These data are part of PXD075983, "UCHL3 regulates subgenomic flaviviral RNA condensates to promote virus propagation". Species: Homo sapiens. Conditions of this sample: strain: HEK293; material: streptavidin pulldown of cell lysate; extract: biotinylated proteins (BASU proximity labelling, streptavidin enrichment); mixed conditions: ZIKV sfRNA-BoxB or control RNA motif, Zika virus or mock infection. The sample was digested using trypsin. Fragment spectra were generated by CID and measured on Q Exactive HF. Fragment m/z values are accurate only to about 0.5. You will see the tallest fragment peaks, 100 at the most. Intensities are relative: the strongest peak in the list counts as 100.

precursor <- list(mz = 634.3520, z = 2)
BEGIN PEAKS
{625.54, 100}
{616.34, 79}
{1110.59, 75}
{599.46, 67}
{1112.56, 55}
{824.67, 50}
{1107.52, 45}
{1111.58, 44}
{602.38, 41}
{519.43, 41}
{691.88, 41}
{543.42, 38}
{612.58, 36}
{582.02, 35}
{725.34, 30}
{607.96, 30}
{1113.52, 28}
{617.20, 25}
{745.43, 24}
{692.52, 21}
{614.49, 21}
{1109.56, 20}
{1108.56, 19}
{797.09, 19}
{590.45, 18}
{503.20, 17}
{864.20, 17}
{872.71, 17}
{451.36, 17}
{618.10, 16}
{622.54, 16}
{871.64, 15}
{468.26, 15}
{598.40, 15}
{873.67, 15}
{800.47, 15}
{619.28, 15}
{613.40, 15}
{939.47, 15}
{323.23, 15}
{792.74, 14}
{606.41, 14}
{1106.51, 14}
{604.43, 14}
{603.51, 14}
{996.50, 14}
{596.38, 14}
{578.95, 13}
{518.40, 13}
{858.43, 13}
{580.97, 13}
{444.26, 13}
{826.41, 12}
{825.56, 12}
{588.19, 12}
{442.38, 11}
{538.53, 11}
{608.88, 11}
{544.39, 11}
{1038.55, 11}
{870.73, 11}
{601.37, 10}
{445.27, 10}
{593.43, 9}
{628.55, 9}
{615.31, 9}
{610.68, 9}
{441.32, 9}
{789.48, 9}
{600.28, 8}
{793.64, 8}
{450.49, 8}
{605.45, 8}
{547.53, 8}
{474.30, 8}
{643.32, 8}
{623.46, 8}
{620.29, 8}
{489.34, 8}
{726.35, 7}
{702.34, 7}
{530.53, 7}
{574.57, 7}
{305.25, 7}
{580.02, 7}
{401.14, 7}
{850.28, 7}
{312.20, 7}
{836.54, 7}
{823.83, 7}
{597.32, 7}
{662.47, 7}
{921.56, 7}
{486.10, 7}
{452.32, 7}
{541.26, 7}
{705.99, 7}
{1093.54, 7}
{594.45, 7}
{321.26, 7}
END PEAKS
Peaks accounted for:
- prec-18(2+), 625.54
- y5, 543.42
- b3, 725.34
- b1, 468.26
- y7, 800.47
- b5, 939.47
- b6, 996.50
- b2, 596.38
- b4, 826.41
- y4, 442.38
- y5 13C, 544.39
- b3 13C, 726.35
- y3-17, 312.20
- b2 13C, 597.32
- b5-18, 921.56
- b7, 1093.54
Proposed peptide: (+304.21)-YQETLGPR
Match probability: 90%
Modified residues: a TMTpro tag on the N-terminus
Explained intensity: 17%
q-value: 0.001
From protein: Zinc finger protein with KRAB and SCAN domains 8 (ZKSCAN8, Q15776)
Position in protein: 59-66
Organism: Homo sapiens
Observed mass: 1266.689 Da